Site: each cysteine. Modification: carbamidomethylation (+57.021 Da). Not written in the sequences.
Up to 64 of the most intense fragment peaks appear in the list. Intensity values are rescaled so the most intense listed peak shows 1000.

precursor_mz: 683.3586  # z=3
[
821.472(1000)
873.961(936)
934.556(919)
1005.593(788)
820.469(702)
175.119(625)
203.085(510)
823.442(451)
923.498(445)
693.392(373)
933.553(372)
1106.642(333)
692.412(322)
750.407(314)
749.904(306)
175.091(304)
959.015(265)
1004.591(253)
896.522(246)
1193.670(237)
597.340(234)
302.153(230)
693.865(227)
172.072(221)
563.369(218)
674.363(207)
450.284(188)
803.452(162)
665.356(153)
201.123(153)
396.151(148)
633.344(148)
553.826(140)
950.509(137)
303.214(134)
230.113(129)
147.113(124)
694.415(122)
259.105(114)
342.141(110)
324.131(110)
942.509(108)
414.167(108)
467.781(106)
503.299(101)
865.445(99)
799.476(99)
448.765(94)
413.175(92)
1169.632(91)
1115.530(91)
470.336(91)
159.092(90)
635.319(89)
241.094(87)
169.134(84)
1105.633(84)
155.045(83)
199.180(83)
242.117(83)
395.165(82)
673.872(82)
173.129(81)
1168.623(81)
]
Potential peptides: not identified
Precursor neutral mass: 2047.054 Da

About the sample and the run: The sample is from Homo sapiens. The study examines how H3.3K27M oncohistones drive CREB5/ID1 expression to sustain stem-like states in diffuse intrinsic pontine glioma (DIPG) cells, and how CREB5 works with the chromatin remodeler BRG1. This dataset is an anti-Flag immunoprecipitation mass spectrometry experiment in DIPG cells, comparing a Flag-tagged bait with an empty vector control. Digest: trypsin. Instrument: Q Exactive HF; fragmentation: HCD.